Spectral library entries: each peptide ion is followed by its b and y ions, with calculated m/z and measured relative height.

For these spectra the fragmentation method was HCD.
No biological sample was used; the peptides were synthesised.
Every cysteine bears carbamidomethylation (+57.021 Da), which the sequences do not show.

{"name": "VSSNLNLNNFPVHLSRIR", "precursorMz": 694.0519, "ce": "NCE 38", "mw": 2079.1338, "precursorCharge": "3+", "ions": [[175.119, 57, "y1"], [187.108, 30, "b2"], [288.203, 13, "y2"], [388.183, 3, "b4"], [391.243, 11, "y6^2+"], [489.304, 38, "y8^2+"], [501.267, 3, "b5"], [531.336, 10, "y4"], [562.838, 28, "y9^2+"], [619.859, 17, "y10^2+"], [644.420, 5, "y5"], [676.881, 67, "y11^2+"], [733.423, 55, "y12^2+"], [781.479, 16, "y6"], [790.444, 100, "y13^2+"], [846.986, 39, "y14^2+"], [880.548, 4, "y7"], [904.008, 23, "y15^2+"], [947.524, 37, "y16^2+"], [977.600, 33, "y8"], [991.040, 42, "y17^2+"]]}

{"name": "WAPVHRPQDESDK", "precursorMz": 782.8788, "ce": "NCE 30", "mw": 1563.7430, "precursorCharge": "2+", "ions": [[147.113, 3, "y1"], [258.124, 7, "b2"], [262.140, 2, "y2"], [349.172, 2, "y3"], [478.214, 7, "y4"], [556.260, 2, "y9^2+"], [593.241, 2, "y5"], [654.321, 100, "y11^2+"], [689.839, 9, "y12^2+"], [709.826, 10, "b12^2+"], [747.405, 3, "b6"], [818.353, 7, "y7"], [974.454, 5, "y8"], [1087.543, 5, "b9"], [1111.513, 7, "y9"], [1210.581, 2, "y10"], [1307.634, 11, "y11"]]}

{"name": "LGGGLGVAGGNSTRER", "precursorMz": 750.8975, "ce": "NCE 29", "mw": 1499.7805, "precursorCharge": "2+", "ions": [[175.119, 100, "y1"], [285.156, 44, "b4"], [304.162, 10, "y2"], [398.240, 13, "b5"], [455.261, 16, "b6"], [474.236, 11, "y9^2+"], [552.281, 46, "y11^2+"], [554.330, 21, "b7"], [608.823, 10, "y12^2+"], [637.334, 20, "y13^2+"], [665.845, 62, "y14^2+"], [694.355, 45, "y15^2+"], [876.428, 45, "y8"], [947.465, 66, "y9"], [1103.555, 40, "y11"], [1326.676, 93, "b15"]]}

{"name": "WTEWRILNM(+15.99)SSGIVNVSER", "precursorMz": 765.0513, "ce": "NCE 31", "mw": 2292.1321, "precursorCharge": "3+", "ions": [[175.119, 33, "y1"], [288.134, 12, "b2"], [304.162, 5, "y2"], [391.194, 23, "y3"], [490.262, 18, "y4"], [604.305, 68, "y5"], [623.805, 8, "b9^2+"], [667.322, 4, "b10^2+"], [703.373, 100, "y6"], [711.356, 5, "y13^2+"], [759.357, 17, "b5"], [816.457, 25, "y7"], [845.949, 9, "y15^2+"], [872.441, 12, "b6"], [873.479, 80, "y8"], [938.989, 34, "y16^2+"], [960.511, 51, "y9"], [985.525, 25, "b7"], [995.496, 10, "b17^2+"], [1003.510, 58, "y17^2+"], [1047.543, 38, "y10"], [1054.034, 47, "y18^2+"], [1099.568, 12, "b8"], [1308.621, 5, "y12"], [1477.689, 7, "b12"], [1590.773, 4, "b13"]]}

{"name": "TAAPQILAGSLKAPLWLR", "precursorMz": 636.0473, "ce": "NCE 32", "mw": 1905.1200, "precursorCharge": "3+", "ions": [[173.092, 100, "b2"], [175.119, 9, "y1"], [244.129, 25, "b3"], [288.203, 3, "y2"], [342.713, 8, "y5^2+"], [378.232, 2, "y6^2+"], [442.279, 5, "y7^2+"], [474.282, 5, "y3"], [542.337, 2, "y9^2+"], [570.848, 7, "y10^2+"], [582.325, 1, "b6"], [587.366, 3, "y4"], [606.367, 17, "y11^2+"], [662.909, 33, "y12^2+"], [684.419, 45, "y5"], [719.451, 46, "y13^2+"], [755.456, 35, "y6"], [783.480, 27, "y14^2+"], [832.006, 85, "y15^2+"], [867.525, 28, "y16^2+"], [883.551, 16, "y7"], [903.043, 3, "y17^2+"], [996.635, 4, "y8"], [1083.667, 5, "y9"], [1140.689, 18, "y10"], [1211.726, 16, "y11"], [1324.810, 11, "y12"], [1437.894, 4, "y13"]]}

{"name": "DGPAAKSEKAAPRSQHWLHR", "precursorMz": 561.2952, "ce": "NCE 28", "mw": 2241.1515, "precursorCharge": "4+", "ions": [[173.056, 14, "b2"], [175.119, 29, "y1"], [306.174, 14, "y4^2+"], [425.262, 43, "y3"], [496.276, 14, "y12^3+"], [513.764, 14, "b11^2+"], [544.613, 14, "b16^3+"], [568.301, 29, "y14^3+"], [608.826, 57, "y9^2+"], [610.999, 43, "y15^3+"], [611.341, 71, "y4"], [634.678, 71, "y16^3+"], [644.344, 43, "y10^2+"], [658.357, 86, "y17^3+"], [679.863, 71, "y11^2+"], [690.708, 100, "y18^3+"], [816.416, 29, "b16^2+"]]}

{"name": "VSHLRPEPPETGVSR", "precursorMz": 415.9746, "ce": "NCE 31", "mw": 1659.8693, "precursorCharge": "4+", "ions": [[175.119, 15, "y1"], [181.113, 2, "y3^2+"], [187.108, 5, "b2"], [260.148, 5, "y5^2+"], [262.151, 53, "y2"], [273.821, 2, "b7^3+"], [297.180, 3, "b5^2+"], [345.706, 2, "b6^2+"], [361.219, 24, "y3"], [410.227, 48, "b7^2+"], [418.241, 68, "y4"], [434.226, 2, "b12^3+"], [437.251, 3, "b4"], [458.754, 100, "b8^2+"], [507.280, 11, "b9^2+"], [519.289, 34, "y5"], [571.801, 13, "b10^2+"], [593.352, 14, "b5"], [622.325, 1, "b11^2+"], [648.331, 2, "y6"], [669.362, 1, "y12^2+"], [690.405, 2, "b6"], [819.447, 20, "b7"], [916.500, 4, "b8"]]}

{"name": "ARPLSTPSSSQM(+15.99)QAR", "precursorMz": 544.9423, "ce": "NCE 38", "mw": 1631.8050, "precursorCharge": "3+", "ions": [[175.119, 22, "y1"], [228.146, 20, "b2"], [246.156, 16, "y2"], [261.129, 4, "y4^2+"], [263.161, 2, "b5^2+"], [313.685, 2, "b6^2+"], [325.158, 2, "y5^2+"], [325.198, 2, "b3"], [362.211, 3, "b7^2+"], [368.674, 2, "y6^2+"], [374.215, 21, "y3"], [405.727, 2, "b8^2+"], [438.282, 24, "b4"], [504.232, 15, "y9^2+"], [521.250, 31, "y4"], [525.314, 28, "b5"], [626.362, 100, "b6"], [649.309, 18, "y5"], [736.341, 19, "y6"], [810.447, 13, "b8"], [823.373, 23, "y7"], [897.479, 5, "b9"], [910.405, 26, "y8"], [984.511, 3, "b10"], [1007.457, 8, "y9"], [1112.569, 2, "b11"]]}

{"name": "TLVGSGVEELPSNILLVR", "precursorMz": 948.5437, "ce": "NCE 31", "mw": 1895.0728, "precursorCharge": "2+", "ions": [[175.119, 10, "y1"], [215.139, 40, "b2"], [274.187, 5, "y2"], [314.207, 5, "b3"], [371.229, 3, "b4"], [387.271, 7, "y3"], [458.261, 2, "b5"], [500.355, 7, "y4"], [515.282, 4, "b6"], [613.440, 4, "y5"], [614.351, 4, "b7"], [727.482, 1, "y6"], [743.393, 2, "b8"], [814.515, 3, "y7"], [872.436, 2, "b9"], [911.567, 100, "y8"], [985.520, 2, "b10"], [1024.651, 27, "y9"], [1153.694, 23, "y10"], [1282.737, 47, "y11"], [1381.805, 8, "y12"], [1438.826, 20, "y13"], [1525.858, 8, "y14"], [1582.880, 23, "y15"], [1681.948, 5, "y16"]]}

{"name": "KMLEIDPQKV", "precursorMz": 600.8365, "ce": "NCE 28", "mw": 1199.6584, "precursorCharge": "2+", "ions": [[118.086, 1, "y1"], [246.181, 40, "y2"], [260.143, 8, "b2"], [373.227, 9, "b3"], [471.293, 95, "y4"], [502.269, 10, "b4"], [542.297, 4, "b9^2+"], [586.320, 12, "y5"], [615.353, 21, "b5"], [699.404, 10, "y6"], [730.380, 100, "b6"], [827.433, 3, "b7"], [828.446, 15, "y7"], [941.530, 35, "y8"], [955.492, 46, "b8"], [1072.571, 23, "y9"], [1083.587, 2, "b9"]]}

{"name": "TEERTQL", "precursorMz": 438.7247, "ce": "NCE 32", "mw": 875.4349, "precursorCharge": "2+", "ions": [[132.102, 12, "y1"], [231.098, 24, "b2"], [258.624, 2, "b4^2+"], [260.160, 2, "y2"], [309.148, 1, "b5^2+"], [373.177, 3, "b6^2+"], [388.201, 2, "y6^2+"], [516.241, 10, "b4"], [517.309, 11, "y4"], [617.289, 7, "b5"], [646.352, 100, "y5"], [745.348, 13, "b6"], [775.394, 41, "y6"]]}

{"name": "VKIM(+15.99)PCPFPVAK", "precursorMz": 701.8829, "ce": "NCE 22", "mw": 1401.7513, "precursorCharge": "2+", "ions": [[147.113, 15, "y1"], [218.150, 26, "y2"], [228.171, 43, "b2"], [317.218, 2, "y3"], [341.255, 20, "b3"], [414.271, 28, "y4"], [458.241, 9, "y8^2+"], [488.290, 57, "b4"], [495.251, 4, "b8^2+"], [531.759, 5, "y9^2+"], [543.777, 7, "b9^2+"], [588.301, 27, "y10^2+"], [593.312, 10, "b10^2+"], [628.830, 10, "b11^2+"], [652.349, 32, "y11^2+"], [658.392, 11, "y6"], [745.374, 8, "b6"], [818.423, 3, "y7"], [915.476, 100, "y8"], [989.495, 24, "b8"], [1062.511, 30, "y9"], [1175.595, 44, "y10"], [1185.616, 16, "b10"], [1256.653, 11, "b11"]]}